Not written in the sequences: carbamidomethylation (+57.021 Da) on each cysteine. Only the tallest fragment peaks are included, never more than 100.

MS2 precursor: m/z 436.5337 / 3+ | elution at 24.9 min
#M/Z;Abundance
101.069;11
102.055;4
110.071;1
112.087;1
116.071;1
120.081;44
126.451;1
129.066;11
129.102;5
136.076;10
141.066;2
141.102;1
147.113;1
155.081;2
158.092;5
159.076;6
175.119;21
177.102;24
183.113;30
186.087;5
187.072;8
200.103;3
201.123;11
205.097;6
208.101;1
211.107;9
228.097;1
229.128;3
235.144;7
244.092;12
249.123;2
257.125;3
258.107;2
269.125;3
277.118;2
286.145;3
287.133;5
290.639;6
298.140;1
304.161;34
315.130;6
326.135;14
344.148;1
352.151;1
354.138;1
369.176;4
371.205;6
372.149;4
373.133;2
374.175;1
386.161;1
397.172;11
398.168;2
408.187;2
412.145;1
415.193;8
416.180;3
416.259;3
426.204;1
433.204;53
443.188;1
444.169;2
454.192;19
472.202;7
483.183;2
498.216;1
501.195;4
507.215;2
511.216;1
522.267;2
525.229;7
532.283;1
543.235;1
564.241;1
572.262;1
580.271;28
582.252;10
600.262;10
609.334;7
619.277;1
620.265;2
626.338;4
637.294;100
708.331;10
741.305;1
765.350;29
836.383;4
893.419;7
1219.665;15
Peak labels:
175.119 → y1 +R
304.161 → y2 +E
433.204 → y3 +E
580.271 → y4 +F
290.639 → y4(2+)
637.294 → y5 +G
708.331 → y6 +A
765.350 → y7 +G
836.383 → y8 +A
344.148 → b3 +EVD
472.202 → b5 +AG
543.235 → b6 +A
600.262 → b7 +G
158.092 → y1-NH3
287.133 → y2-NH3
415.193 → y3-H2O
416.180 → y3-NH3
208.101 → y3-H2O(2+)
619.277 → y5-H2O
620.265 → y5-NH3
374.175 → y7-H2O(2+)
211.107 → b2-H2O
326.135 → b3-H2O
397.172 → b4-H2O
454.192 → b5-H2O
525.229 → b6-H2O
582.252 → b7-H2O
102.055 → a1
201.123 → a2
129.066 → int AG
159.076 → int DA-CO
177.102 → int GF-CO
186.087 → int GAG
187.072 → int DA
200.103 → int AGA
205.097 → int GF
244.092 → int DAG
249.123 → int FE-CO
257.125 → int AGAG
277.118 → int FE
315.130 → int DAGA
112.087 → Imm-R-NH3
120.081 → Imm-F
Ranking:
- EVDAGAGAGFEER 0.99
Molecular formula: C54H82N16O22; Calculated mass: 1306.5790 Da; Share of listed intensity explained: 77%; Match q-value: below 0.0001; Residues whose order the peaks leave open: E1-D3, A4-G5

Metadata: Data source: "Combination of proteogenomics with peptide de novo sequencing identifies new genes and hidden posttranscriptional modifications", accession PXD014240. Taxonomy: Sordaria macrospora. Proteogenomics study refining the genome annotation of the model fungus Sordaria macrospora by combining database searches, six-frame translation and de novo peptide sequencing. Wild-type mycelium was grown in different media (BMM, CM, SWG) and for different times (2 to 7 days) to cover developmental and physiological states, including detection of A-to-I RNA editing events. Experimental condition: strain: R19027 (wild type); genotype: wild type; genome: PRJNA391581; material: mycelium; time: 7 days; medium: BMM liquid medium; method: trypsin digestion, pH 8. The digesting enzyme was trypsin.